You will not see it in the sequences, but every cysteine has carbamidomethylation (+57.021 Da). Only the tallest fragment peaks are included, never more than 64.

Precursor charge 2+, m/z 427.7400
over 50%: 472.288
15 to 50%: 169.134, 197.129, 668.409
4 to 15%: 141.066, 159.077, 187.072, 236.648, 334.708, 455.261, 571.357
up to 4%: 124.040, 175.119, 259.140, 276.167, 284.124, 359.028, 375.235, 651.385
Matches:
1. GEPVPVTR, probability 99%
Formula: C37H63N11O12; Calculated monoisotopic mass: 853.4658 Da; Precursor error: -0.4 ppm; Source protein: Cytosolic arginine sensor for mTORC1 subunit 1 (CASTOR1, Q8WTX7); Protein positions: 149-156; Species: Homo sapiens; Observed mass: 853.465 Da; Residues whose order the peaks leave open: G1-E2
Annotation:
472.288  y4
668.409  y6
169.134  internal-PV-28
197.129  internal-PV
236.648  y4(2+)
159.077  a2
187.072  b2
334.708  y6(2+)
571.357  y5
455.261  y4-17
284.124  b3
175.119  y1
375.235  y3
259.140  y2-17
276.167  y2
651.385  y6-17

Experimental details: The biological source of the sample is Homo sapiens. Fragmentation = HCD.